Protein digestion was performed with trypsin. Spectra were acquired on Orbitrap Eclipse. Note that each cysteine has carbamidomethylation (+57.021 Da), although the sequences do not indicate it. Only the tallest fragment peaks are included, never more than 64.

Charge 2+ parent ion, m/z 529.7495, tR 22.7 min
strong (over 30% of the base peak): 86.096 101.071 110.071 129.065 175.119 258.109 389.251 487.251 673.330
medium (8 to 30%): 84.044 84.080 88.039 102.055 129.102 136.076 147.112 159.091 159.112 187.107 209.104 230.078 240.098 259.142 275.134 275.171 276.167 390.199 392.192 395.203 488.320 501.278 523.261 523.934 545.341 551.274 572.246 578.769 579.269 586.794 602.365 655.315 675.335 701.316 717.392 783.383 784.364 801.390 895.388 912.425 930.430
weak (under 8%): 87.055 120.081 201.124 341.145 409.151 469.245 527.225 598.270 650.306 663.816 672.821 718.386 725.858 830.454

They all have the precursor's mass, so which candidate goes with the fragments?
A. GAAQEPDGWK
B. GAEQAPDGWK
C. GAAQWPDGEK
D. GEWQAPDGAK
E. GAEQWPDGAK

Option E. Matched b and y ion counts: 3 for A, 6 for B, 3 for C, 5 for D and 10 for E.

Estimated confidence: secure, 99%
Marked peaks:
| m/z | ion |
|---|---|
| 84.044 | imm E-H2O |
| 84.080 | imm K-NH3 |
| 88.039 | imm D |
| 101.071 | a2 |
| 102.055 | imm E |
| 129.065 | b2 |
| 129.102 | y1-H2O |
| 147.112 | y1 |
| 159.091 | imm W |
| 201.124 | y2-NH3 |
| 240.098 | b3-H2O |
| 258.109 | b3 |
| 275.171 | y3 |
| 341.145 | PDGA internal |
| 390.199 | y4 |
| 392.192 | y7-H2O²⁺ |
| 469.245 | y5-H2O |
| 487.251 | y5 |
| 527.225 | QWPD internal |
| 572.246 | b5 |
| 655.315 | y6-H2O |
| 673.330 | y6 |
| 783.383 | y7-H2O |
| 784.364 | y7-NH3 |
| 801.390 | y7 |
| 912.425 | y8-H2O |
| 930.430 | y8 |